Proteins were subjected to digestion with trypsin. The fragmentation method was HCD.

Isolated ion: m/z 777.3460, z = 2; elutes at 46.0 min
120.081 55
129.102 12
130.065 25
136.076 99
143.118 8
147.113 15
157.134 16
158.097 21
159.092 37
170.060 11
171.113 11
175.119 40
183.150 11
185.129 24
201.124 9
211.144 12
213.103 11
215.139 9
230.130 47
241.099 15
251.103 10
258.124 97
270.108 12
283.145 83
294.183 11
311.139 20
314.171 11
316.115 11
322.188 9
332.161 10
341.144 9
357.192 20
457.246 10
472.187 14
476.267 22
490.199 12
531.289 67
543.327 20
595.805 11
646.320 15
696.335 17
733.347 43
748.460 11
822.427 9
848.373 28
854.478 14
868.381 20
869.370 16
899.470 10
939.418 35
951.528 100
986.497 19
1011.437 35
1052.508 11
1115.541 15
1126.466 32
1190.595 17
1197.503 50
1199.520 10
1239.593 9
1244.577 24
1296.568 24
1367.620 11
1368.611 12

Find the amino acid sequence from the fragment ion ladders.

Since the precursor at m/z 777.3460 has charge 2+, its neutral mass is 1552.677 Da.

Beginning at water plus a proton (19.018), read the y ions from the C-terminus:
y1 175.119: +156.101 = R
y ion 531.289: +356.170 = residues not identified by this step
y ion 646.320: +115.031 = perhaps D
y ion 733.347: +87.027 = S
y ion 848.373: +115.026 = D
y ion 1011.437: +163.064 = Y
y ion 1126.466: +115.029 = D
y ion 1197.503: +71.037 = A
y ion 1296.568: +99.065 = V
y ion 1367.620: +71.052 = A
Step from the last y ion to MH+: 186.06 = W

b series from the N-terminal end, starting value H+ (1.007):
b2 258.124: +257.117 = a gap (could be A + W, or E + Q, in either order)
b3 357.192: +99.068 = V

Together the steps give WAVADYDS[115.031 Da][356.170 Da]R, with each open stretch written as its mass.

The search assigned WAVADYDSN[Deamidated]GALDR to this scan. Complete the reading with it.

115.031 = N[Deamidated] (calculated 115.027)
356.170 = GALD (calculated 356.170)
Whole peptide: calculated 1552.679 Da, measured 1552.677.

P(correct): 0.99
Peak identities: 175.119 (y1); 531.289 (y5); 646.320 (y6); 733.347 (y7); 848.373 (y8); 1011.437 (y9); 1126.466 (y10); 1197.503 (y11); 1296.568 (y12); 1367.620 (y13); 258.124 (b2); 357.192 (b3); 457.246 (y4-NH3); 230.130 (a2); 143.118 (internal AV-CO); 157.134 (internal AL-CO); 171.113 (internal AV); 185.129 (internal AL); 136.076 (imm. Y); 159.092 (imm. W)